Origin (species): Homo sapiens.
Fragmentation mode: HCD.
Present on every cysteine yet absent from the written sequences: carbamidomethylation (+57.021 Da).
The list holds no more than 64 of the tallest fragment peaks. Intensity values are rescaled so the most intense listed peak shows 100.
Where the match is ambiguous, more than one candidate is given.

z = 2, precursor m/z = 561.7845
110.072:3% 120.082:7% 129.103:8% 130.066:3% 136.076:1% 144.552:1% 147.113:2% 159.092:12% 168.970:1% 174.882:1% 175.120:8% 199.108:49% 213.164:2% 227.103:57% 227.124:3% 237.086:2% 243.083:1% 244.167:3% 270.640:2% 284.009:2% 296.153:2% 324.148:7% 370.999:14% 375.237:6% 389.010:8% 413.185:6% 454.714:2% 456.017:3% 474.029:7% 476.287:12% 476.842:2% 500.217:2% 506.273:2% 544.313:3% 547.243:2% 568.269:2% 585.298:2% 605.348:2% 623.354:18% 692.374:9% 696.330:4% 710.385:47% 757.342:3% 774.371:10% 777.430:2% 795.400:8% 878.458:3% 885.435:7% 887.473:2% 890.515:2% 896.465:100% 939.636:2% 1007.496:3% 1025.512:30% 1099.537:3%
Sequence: PEWSFTTVR
Conf.: 99%
Competing matches: none close
Mods: none; Molecular formula: C52H75N13O15; Calculated mass: 1121.5506 Da; Share of listed intensity explained: 74%; Organism: Homo sapiens; Residues the ladder does not order: T7-V8
Fragment assignments: 120.082 [F immonium], 159.092 [W immonium], 175.120 [y1], 199.108 [a2], 227.103 [b2], 375.237 [y3], 413.185 [b3], 476.287 [y4], 500.217 [b4], 605.348 [y5-18], 623.354 [y5], 692.374 [y6-18], 710.385 [y6], 878.458 [y7-18], 896.465 [y7], 1007.496 [y8-18], 1025.512 [y8]